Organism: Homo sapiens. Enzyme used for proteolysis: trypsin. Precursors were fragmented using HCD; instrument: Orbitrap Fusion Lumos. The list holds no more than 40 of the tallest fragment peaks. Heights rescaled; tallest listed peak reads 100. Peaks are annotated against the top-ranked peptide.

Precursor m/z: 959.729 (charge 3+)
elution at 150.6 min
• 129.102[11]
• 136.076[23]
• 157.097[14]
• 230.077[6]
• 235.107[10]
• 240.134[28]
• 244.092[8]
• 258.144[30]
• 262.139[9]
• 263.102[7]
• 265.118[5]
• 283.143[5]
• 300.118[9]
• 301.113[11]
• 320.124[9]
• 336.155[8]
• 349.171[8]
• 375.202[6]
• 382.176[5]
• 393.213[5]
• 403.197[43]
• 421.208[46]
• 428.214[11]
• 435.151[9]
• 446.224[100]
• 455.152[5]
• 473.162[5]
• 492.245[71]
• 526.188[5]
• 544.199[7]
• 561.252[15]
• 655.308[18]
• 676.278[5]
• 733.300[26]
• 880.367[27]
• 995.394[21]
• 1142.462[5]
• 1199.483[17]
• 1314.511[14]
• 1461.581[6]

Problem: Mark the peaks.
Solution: 129.102 [a1], 136.076 [imm. Y], 157.097 [b1], 230.077 [int(GGD)], 235.107 [int(YA)], 240.134 [b2-H2O], 244.092 [int(GDA)], 258.144 [b2], 262.139 [y2], 263.102 [int(FD)], 265.118 [int(TY)], 300.118 [int(DPS)], 301.113 [int(AGGD)], 320.124 [int(FDG)], 336.155 [int(TYA)], 349.171 [y3], 382.176 [int(AYF)], 393.213 [a3], 403.197 [b3-H2O], 421.208 [b3], 428.214 [y4-H2O], 435.151 [int(DGFD)], 446.224 [y4], 492.245 [b4], 561.252 [y5], 655.308 [b5], 676.278 [y6], 733.300 [y7], 880.367 [y8], 995.394 [y9], 1142.462 [y10], 1199.483 [y11], 1314.511 [y12], 1461.581 [y13]

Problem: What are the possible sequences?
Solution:
  (+43.01)-LTYAYFAGGDAGDAFDGFDFGDDPSDK, 0.90

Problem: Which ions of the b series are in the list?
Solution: b1, b2, b3, b4 and b5.